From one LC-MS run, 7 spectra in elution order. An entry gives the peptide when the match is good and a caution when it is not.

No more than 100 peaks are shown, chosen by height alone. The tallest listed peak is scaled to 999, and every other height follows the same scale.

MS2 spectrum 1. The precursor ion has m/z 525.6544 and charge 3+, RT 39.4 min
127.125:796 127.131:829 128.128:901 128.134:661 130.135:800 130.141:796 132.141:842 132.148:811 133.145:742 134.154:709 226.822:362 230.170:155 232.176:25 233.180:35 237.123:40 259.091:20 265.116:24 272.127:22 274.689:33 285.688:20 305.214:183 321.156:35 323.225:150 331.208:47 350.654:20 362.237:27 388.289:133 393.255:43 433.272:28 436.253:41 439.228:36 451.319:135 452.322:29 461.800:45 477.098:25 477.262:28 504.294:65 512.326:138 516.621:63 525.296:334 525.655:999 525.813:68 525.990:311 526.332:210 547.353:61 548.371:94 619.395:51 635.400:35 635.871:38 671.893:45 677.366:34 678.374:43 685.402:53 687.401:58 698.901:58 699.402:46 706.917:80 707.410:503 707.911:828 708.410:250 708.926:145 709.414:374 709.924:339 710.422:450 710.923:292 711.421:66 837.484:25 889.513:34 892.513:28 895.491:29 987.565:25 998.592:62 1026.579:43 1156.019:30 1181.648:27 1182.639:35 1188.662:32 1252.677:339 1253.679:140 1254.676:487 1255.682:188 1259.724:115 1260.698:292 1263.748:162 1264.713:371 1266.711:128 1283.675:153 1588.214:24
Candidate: (tmtpro)-QK(tmtpro)GTITYR 45%
Peaks accounted for: tag reporter 127.125; tag reporter 127.131; tag reporter 128.128; tag reporter 128.134; tag reporter 130.135; tag reporter 130.141; tag reporter 132.141; tag reporter 132.148; tag reporter 133.145; tag reporter 134.154; tag ion 305.214; y2-NH3 321.156; b1 433.272; y3 439.228; b3 2+ 461.800; b4 2+ 512.326; p 3+ 525.655; p 3+ iso1 525.990; b6 2+ 619.395

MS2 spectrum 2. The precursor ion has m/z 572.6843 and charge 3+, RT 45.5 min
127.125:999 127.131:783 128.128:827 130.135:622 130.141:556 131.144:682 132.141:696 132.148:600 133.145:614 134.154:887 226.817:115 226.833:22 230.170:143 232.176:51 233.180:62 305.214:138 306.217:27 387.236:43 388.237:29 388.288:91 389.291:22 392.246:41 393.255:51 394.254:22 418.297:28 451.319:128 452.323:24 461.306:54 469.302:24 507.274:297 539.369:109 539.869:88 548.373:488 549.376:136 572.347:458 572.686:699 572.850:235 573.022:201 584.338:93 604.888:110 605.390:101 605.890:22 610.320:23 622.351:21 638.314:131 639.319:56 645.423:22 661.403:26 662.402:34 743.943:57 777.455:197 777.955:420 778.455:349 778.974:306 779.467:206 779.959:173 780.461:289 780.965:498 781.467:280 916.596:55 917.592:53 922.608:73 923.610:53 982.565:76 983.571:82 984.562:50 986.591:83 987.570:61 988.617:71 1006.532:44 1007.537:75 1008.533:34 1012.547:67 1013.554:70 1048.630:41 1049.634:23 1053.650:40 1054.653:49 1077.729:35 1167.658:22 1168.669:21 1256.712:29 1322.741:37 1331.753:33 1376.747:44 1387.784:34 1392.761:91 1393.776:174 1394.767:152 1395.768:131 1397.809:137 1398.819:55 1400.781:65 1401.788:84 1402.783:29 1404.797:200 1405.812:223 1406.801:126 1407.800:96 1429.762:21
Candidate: (tmtpro)-SDMPK(tmtpro)PK(tmtpro) with an M+1 precursor 99%
Theoretical neutral mass: 1714.0269 Da
Cleavages seen: 5 of 6
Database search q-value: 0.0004
Species: Bdellovibrio bacteriovorus
Order not shown by the fragments: P4-K5
Peaks accounted for: tag reporter 127.125; tag reporter 127.131; tag reporter 128.128; tag reporter 130.135; tag reporter 130.141; tag reporter 131.144; tag reporter 132.141; tag reporter 132.148; tag reporter 133.145; tag reporter 134.154; tag ion 305.214; tag ion iso1 306.217; b1 392.246; y1 451.319; y1 iso1 452.323; b2 507.274; y4 2+ 539.369; y4 2+ iso1 539.869; y2 548.373; y2 iso1 549.376; p 3+ 572.347; p 3+ iso1 572.686; p 3+ iso2 573.022; b5 2+ 584.338; y5 2+ 604.888; y5 2+ iso1 605.390; y5 2+ iso2 605.890; a3 610.320; b3 638.314; b3 iso1 639.319; int(MPK(tmtpro)) 661.403; y6 2+ 662.402; y4 1077.729

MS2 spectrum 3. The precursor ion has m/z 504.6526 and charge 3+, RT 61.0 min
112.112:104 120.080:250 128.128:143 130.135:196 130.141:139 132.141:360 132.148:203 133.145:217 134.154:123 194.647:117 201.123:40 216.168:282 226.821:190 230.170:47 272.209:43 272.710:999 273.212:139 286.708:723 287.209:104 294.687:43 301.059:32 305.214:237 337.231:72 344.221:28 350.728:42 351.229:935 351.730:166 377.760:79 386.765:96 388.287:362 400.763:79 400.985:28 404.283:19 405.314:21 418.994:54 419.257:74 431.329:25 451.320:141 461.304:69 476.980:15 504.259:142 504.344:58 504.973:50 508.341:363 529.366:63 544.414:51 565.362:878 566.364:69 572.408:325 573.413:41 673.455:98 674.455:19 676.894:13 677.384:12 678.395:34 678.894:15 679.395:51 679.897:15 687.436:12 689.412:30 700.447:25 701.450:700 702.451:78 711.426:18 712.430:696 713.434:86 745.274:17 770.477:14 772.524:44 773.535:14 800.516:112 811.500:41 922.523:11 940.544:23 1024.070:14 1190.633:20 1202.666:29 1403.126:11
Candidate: none found

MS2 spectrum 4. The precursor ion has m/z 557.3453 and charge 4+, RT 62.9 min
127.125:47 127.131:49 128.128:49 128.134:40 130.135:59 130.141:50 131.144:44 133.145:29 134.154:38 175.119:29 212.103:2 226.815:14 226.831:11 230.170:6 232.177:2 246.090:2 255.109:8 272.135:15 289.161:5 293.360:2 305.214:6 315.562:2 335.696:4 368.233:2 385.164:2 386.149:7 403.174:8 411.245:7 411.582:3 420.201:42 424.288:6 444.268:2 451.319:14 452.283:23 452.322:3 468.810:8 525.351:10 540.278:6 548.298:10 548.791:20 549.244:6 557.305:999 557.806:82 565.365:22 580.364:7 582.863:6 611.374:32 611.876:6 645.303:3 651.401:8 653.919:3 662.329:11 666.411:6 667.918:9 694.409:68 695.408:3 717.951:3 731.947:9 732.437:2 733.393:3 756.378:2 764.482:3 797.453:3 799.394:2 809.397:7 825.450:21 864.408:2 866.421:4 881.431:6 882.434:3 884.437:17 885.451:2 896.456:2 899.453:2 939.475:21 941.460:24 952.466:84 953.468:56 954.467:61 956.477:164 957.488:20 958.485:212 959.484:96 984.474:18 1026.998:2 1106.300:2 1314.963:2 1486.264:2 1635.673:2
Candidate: (tmtpro)-K(tmtpro)GAALN(deam)GIQIAEK(tmtpro) 90%
Theoretical neutral mass: 2225.3565 Da
Cleavages seen: 9 of 12
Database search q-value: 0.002
Species: Bdellovibrio bacteriovorus
Order not shown by the fragments: K1-A4
Peaks accounted for: tag reporter 127.125; tag reporter 127.131; tag reporter 128.128; tag reporter 128.134; tag reporter 130.135; tag reporter 130.141; tag reporter 131.144; tag reporter 133.145; tag reporter 134.154; tag ion 305.214; b3-H2O 2+ 424.288; y1 451.319; y1 iso1 452.322; b4 2+ 468.810; b5 2+ 525.351; y2 580.364; b6 2+ 582.863; b7 2+ 611.374; b7 2+ iso1 611.876; y3 651.401; b8 2+ 667.918; b9 2+ 731.947; y4 764.482

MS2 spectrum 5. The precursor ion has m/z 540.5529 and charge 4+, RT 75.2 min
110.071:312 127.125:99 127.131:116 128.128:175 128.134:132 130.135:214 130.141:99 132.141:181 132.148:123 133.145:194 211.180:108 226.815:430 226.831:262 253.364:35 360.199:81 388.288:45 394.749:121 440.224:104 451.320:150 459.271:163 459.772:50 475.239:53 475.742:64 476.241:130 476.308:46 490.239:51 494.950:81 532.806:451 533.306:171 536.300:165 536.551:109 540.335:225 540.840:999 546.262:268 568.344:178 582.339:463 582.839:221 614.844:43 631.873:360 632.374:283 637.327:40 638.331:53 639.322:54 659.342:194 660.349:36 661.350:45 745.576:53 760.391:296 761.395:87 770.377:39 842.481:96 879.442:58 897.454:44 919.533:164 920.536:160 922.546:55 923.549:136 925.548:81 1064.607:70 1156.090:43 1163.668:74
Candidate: (tmtpro)-RVLDEFVVHTLGENAR 99%
Theoretical neutral mass: 2158.1819 Da
Cleavages seen: 9 of 15
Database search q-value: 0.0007
Peptide ends: one end was not made by the enzyme
Order not shown by the fragments: R1-D4, G12-E13, N14-R16
Peaks accounted for: imm H 110.071; tag reporter 127.125; tag reporter 127.131; tag reporter 128.128; tag reporter 128.134; tag reporter 130.135; tag reporter 130.141; tag reporter 132.141; tag reporter 132.148; tag reporter 133.145; y3 360.199; b4 2+ 394.749; y8-H2O 2+ 440.224; b5 2+ 459.271; b5 2+ iso1 459.772; b6 2+ 532.806; b6 2+ iso1 533.306; p-NH3 4+ 536.300; p-NH3 4+ iso1 536.551; y5 546.262; b7 2+ 582.339; b7 2+ iso1 582.839; b8 2+ 631.873; b8 2+ iso1 632.374; y6 659.342; y6 iso1 660.349; y7 760.391; y7 iso1 761.395; y8-H2O 879.442; y8 897.454; b6 1064.607; b7 1163.668

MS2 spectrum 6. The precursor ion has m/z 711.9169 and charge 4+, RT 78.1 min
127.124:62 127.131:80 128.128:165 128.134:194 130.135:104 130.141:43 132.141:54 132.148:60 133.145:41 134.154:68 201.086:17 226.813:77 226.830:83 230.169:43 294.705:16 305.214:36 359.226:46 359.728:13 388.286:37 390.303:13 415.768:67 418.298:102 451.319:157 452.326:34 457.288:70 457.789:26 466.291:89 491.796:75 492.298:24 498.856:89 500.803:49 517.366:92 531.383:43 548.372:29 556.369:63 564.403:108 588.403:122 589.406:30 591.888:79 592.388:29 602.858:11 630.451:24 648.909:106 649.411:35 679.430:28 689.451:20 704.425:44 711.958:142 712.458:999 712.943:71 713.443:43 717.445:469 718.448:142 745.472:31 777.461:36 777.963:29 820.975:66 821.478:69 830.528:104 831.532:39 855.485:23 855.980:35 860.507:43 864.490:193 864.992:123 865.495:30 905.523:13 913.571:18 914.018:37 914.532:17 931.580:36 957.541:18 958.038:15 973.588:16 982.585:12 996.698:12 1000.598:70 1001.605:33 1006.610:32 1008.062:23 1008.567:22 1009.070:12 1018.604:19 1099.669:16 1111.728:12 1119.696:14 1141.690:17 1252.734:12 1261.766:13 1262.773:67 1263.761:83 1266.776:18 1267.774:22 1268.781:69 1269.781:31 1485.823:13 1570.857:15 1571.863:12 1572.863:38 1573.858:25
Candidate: (tmtpro)-LVAEITSVSSQQ(deam)NADK(tmtpro)LK(tmtpro) 50% or (tmtpro)-LVAEITSVSSQ(deam)QNADK(tmtpro)LK(tmtpro) 35% or (tmtpro)-LVAEITSVSSQQN(deam)ADK(tmtpro)LK(tmtpro) 10%
The doubt is over which residue is modified.
Species: Bdellovibrio bacteriovorus
Peaks accounted for, assuming the first: tag reporter 127.124; tag reporter 127.131; tag reporter 128.128; tag reporter 128.134; tag reporter 130.135; tag reporter 130.141; tag reporter 132.141; tag reporter 132.148; tag reporter 133.145; tag reporter 134.154; int(AE) 201.086; tag ion 305.214; a1 390.303; b1 418.298; y1 451.319; y1 iso1 452.326; y3 2+ 498.856; b2 517.366; y4 2+ 556.369; y2 564.403; b3 588.403; b3 iso1 589.406; y5 2+ 591.888; y5 2+ iso1 592.388; y6 2+ 648.909; y6 2+ iso1 649.411; a4 689.451; y7-H2O 2+ 704.425; b4 717.445; b4 iso1 718.448; y8 2+ 777.461; y8 2+ iso1 777.963; y9 2+ 820.975; y9 2+ iso1 821.478; b5 830.528; b5 iso1 831.532; y10-H2O 2+ 855.485; y10-NH3 2+ 855.980; y10 2+ 864.490; y10 2+ iso1 864.992; y10 2+ iso2 865.495; b6-H2O 913.571; y11 2+ 914.018; b6 931.580; y12 2+ 957.541; y12 2+ iso1 958.038; y3 996.698; b7-H2O 1000.598; b7-H2O iso1 1001.605; y13 2+ 1008.062; y13 2+ iso1 1008.567; y13 2+ iso2 1009.070; b7 1018.604; b8-H2O 1099.669; y4 1111.728

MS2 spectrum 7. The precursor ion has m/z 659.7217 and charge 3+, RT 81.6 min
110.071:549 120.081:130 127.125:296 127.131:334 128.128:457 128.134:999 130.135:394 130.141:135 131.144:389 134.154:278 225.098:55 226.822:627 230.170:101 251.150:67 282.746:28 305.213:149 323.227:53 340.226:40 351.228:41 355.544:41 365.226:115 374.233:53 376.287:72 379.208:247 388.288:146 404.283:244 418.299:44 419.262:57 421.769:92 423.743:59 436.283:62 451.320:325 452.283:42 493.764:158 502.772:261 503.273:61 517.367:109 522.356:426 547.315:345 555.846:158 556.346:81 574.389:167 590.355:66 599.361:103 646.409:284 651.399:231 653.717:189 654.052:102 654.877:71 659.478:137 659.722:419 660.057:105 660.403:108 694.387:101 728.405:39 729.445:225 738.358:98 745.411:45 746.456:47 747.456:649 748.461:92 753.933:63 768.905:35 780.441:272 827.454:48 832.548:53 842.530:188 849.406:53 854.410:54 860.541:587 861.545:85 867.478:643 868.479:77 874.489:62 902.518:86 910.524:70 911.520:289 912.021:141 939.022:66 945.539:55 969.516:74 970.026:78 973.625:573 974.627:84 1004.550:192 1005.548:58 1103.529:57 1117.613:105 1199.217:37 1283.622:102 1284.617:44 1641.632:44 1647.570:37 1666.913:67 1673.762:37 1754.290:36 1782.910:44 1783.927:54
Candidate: (tmtpro)-VLETILHSEQ(deam)AK(tmtpro) 99%
Theoretical neutral mass: 1976.1439 Da
Cleavages seen: 11 of 11
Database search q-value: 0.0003
Order not shown by the fragments: none
Peaks accounted for: imm H 110.071; tag reporter 127.125; tag reporter 127.131; tag reporter 128.128; tag reporter 128.134; tag reporter 130.135; tag reporter 130.141; tag reporter 131.144; tag reporter 134.154; int(HS) 225.098; int(LH) 251.150; tag ion 305.213; a1 376.287; b1 404.283; y1 451.320; y6-H2O 2+ 493.764; y6 2+ 502.772; y6 2+ iso1 503.273; b2 517.367; y2 522.356; b7 2+ 555.846; b7 2+ iso1 556.346; b8-H2O 2+ 590.355; b8 2+ 599.361; b3 646.409; y3 651.399; p-H2O 3+ 653.717; p-H2O 3+ iso1 654.052; b9-H2O 2+ 654.877; p 3+ 659.722; p 3+ iso1 660.057; b10 2+ 728.405; b4-H2O 729.445; b4 747.456; b4 iso1 748.461; y4 780.441; a5 832.548; b5-H2O 842.530; b5 860.541; b5 iso1 861.545; y5 867.478; y5 iso1 868.479; b6 973.625; b6 iso1 974.627; y7 1117.613

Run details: Proteins were proteolysed with trypsin. Acquisition was done on Orbitrap Fusion Lumos.